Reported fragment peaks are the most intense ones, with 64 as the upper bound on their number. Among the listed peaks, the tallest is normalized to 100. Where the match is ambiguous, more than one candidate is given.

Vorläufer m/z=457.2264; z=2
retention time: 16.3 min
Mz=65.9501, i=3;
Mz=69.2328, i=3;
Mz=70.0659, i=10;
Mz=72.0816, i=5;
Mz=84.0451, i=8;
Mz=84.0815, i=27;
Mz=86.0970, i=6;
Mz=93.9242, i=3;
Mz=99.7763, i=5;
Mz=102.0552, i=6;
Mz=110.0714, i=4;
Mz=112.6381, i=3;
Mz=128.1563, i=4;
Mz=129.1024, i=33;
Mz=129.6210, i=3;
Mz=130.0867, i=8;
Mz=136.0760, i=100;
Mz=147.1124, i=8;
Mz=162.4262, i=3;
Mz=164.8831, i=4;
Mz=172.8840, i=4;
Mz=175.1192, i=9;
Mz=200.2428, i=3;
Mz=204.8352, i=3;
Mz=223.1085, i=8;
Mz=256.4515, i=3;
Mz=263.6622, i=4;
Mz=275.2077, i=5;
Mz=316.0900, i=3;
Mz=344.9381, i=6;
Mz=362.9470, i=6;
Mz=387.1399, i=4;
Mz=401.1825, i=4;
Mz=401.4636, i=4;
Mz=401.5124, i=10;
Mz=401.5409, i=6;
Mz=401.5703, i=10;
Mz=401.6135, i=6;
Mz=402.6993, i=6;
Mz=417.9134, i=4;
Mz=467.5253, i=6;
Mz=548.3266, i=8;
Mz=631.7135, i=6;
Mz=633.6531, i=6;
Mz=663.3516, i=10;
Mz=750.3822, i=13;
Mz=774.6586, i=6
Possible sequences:
#1 YSDC(+57.02)IKK (confidence 99%)
Elemental formula: C39H64N10O13S
Monoisotopic mass: 912.4375 Da
Mass error: +0.8 ppm
Explained intensity: 55%
From protein: Putative DNAj (Hsp40) homolog, subfamily C, member (G4V985)
Position in protein: 271-277
Neutral mass: 912.438 Da
Order not fixed by the main ion series: C4-I5
Peak annotations:
  147.1124 y1
  275.2077 y2
  548.3266 y4
  663.3516 y5
  750.3822 y6
  129.1024 y1-H2O
  130.0867 y1-NH3
  223.1085 a2
  84.0815 imm K-NH3
  86.0970 imm L/I
  136.0760 imm Y

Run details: Sample from Schistosoma mansoni. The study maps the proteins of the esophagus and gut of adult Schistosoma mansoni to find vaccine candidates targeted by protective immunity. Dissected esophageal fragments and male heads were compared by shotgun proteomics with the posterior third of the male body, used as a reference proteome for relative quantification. Conditions of this sample: material: esophageal fragment; time: adult, 45 days after mouse infection. Digestion: trypsin.